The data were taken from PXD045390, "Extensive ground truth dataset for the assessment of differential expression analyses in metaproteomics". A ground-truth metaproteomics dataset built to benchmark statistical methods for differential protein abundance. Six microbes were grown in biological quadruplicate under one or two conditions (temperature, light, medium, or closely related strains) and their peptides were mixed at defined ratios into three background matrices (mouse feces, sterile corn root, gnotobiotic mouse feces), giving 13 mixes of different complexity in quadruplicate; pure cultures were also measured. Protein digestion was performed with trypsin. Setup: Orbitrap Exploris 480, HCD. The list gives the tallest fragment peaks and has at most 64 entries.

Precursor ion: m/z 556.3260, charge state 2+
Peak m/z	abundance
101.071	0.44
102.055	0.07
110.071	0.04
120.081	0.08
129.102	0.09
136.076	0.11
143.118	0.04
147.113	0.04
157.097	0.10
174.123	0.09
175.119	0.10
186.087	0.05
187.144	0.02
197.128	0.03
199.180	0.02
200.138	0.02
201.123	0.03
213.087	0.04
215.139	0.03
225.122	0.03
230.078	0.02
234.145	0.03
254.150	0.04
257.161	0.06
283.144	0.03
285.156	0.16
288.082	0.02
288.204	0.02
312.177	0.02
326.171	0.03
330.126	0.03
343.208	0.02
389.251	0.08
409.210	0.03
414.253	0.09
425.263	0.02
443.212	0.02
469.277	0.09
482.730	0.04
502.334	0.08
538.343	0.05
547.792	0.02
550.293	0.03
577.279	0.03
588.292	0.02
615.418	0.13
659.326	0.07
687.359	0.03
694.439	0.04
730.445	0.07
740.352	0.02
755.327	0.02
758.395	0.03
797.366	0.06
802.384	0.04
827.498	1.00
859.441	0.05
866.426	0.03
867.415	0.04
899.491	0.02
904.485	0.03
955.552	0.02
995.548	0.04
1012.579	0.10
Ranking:
- VGQPDLLTIR (firm)
Molecular formula: C49H86N14O15
Monoisotopic mass: 1110.6397 Da
Precursor mass error: -2.0 ppm
Residues the ladder does not order: none
Peak assignments:
- 101.071: Imm-Q
- 129.102: a2
- 157.097: b2
- 175.119: y1
- 186.087: internal GQ
- 187.144: internal LT-CO
- 197.128: internal LT-H2O
- 213.087: internal PD
- 215.139: internal LT
- 257.161: a3
- 285.156: b3
- 288.204: y2
- 326.171: internal PDL
- 389.251: y3
- 414.253: y7^2
- 469.277: y8-H2O^2
- 502.334: y4
- 615.418: y5
- 730.445: y6
- 827.498: y7
- 955.552: y8
- 995.548: y9-NH3
- 1012.579: y9